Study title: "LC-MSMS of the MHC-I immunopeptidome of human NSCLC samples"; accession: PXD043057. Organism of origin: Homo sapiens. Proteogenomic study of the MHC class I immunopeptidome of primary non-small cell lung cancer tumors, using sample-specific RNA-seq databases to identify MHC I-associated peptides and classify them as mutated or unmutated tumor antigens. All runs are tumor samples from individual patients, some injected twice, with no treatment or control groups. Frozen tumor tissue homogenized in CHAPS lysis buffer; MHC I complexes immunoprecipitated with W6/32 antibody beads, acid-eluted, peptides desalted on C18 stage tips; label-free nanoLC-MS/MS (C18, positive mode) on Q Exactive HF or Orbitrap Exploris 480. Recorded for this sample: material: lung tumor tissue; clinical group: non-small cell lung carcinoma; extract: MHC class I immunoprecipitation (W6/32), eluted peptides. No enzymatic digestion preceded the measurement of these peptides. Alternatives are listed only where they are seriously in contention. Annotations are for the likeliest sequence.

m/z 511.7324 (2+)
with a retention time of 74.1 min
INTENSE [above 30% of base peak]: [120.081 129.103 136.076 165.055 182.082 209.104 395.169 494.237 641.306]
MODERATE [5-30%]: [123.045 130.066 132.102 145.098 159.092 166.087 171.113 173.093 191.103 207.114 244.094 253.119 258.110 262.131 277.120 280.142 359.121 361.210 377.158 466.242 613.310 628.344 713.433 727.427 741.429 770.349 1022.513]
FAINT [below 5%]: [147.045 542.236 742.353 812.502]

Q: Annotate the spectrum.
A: y1 +Y (182.082), y2 +A (253.119), b2 +HA (209.104), b3 +A (280.142), b4 +D (395.169), b5 +V (494.237), b6 +F (641.306), b7 +E (770.349), b3-H2O (262.131), b4-H2O (377.158), a5 (466.242), a6 (613.310), a7 (742.353), AAD internal (258.110), FE internal (277.120), imm. F (120.081), imm. Y (136.076)

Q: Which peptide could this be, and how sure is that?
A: HAADVFEAY (prob. 99%)

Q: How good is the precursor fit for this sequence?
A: m/z calculated: 511.7325. Resulting error: -0.3 ppm.